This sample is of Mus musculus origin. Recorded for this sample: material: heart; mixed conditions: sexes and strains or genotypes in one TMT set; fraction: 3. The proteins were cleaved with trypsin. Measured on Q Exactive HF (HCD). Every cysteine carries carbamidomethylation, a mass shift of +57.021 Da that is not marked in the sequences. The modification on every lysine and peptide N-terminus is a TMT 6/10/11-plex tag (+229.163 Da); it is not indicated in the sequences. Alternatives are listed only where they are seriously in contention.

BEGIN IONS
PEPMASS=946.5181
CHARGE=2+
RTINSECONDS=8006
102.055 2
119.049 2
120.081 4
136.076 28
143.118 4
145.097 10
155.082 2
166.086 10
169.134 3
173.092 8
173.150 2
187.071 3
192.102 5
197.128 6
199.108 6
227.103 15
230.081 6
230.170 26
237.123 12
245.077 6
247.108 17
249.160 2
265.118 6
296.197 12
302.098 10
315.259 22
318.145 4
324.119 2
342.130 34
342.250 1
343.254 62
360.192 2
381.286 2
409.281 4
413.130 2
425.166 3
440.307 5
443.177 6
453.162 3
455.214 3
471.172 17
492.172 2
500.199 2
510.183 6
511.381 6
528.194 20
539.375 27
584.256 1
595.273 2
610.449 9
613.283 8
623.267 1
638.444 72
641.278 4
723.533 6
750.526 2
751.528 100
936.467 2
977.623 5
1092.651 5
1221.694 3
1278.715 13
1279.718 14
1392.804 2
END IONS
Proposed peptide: IPVVLPEDEGIYTAF, probability 99%
Mods: only the fixed ones
Precursor mass error: +1.8 ppm
Matched intensity: 90%
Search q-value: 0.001
Protein: Titin (Ttn, A2ASS6)
Organism: Mus musculus
Measured neutral mass: 1891.022 Da
Fragment annotation: {"imm(E)": 102.055, "imm(F)": 120.081, "imm(Y)": 136.076, "internal-TA-CO": 145.097, "internal-TA-H2O": 155.082, "y1": 166.086, "internal-PV-CO": 169.134, "internal-TA": 173.092, "internal-EG": 187.071, "internal-PV": 197.128, "internal-PE-CO": 199.108, "internal-PE": 227.103, "cleaved tag": 230.170, "y2": 237.123, "internal-ED": 245.077, "internal-YT-H2O": 247.108, "internal-YT": 265.118, "internal-PVV": 296.197, "internal-DEG": 302.098, "a1": 315.259, "internal-PED-H2O": 324.119, "internal-PED": 342.130, "b1": 343.254, "internal-PVVL": 409.281, "b2": 440.307, "internal-LPED": 455.214, "internal-PEDE": 471.172, "a3": 511.381, "internal-PEDEG": 528.194, "b3": 539.375, "a4": 610.449, "b4": 638.444, "internal-PEDEGI": 641.278, "a5": 723.533, "b5": 751.528, "b7": 977.623, "b8": 1092.651, "b9": 1221.694, "b10": 1278.715, "b10 iso1": 1279.718}